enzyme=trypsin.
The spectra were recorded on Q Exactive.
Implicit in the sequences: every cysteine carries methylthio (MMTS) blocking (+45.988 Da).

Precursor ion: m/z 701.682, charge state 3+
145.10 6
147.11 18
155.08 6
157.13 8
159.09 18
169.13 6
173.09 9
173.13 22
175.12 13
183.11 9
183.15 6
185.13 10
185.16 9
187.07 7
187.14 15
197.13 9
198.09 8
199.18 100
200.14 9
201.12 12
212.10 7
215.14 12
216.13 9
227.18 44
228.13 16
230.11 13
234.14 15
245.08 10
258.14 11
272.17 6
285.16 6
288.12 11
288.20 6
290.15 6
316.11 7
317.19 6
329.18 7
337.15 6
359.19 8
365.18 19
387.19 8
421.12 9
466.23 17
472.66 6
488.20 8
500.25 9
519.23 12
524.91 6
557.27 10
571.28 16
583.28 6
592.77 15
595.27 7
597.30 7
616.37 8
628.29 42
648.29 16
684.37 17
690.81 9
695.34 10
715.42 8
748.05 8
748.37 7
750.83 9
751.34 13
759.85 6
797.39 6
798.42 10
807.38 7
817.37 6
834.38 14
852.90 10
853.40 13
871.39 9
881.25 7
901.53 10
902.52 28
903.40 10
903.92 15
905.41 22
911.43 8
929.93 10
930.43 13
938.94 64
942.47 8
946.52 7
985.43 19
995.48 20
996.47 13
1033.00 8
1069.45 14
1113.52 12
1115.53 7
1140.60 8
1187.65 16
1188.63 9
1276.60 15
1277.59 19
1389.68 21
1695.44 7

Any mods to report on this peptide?
No reportable modification.

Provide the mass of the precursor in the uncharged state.
2102.024 Da, calculated as (m/z − 1.00728) × 3.

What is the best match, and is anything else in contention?
1. LLATADELYKNFEETMSK | 99%

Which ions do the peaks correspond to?
147.11 -> y1; 199.18 -> a2; 216.13 -> y2-H2O; 227.18 -> b2; 234.14 -> y2; 288.12 -> internal-TAD; 316.11 -> internal-ADE; 365.18 -> y3; 466.23 -> y4; 557.27 -> y9++; 595.27 -> y5; 695.34 -> y11++; 751.34 -> y12-NH3++; 759.85 -> y12++; 817.37 -> y13++; 852.90 -> y14++; 853.40 -> y14++ isotope; 871.39 -> y7; 929.93 -> y16-H2O++; 930.43 -> y16-NH3++; 938.94 -> y16++; 985.43 -> y8; 995.48 -> y17++; 1113.52 -> y9; 1276.60 -> y10; 1277.59 -> y10 isotope; 1389.68 -> y11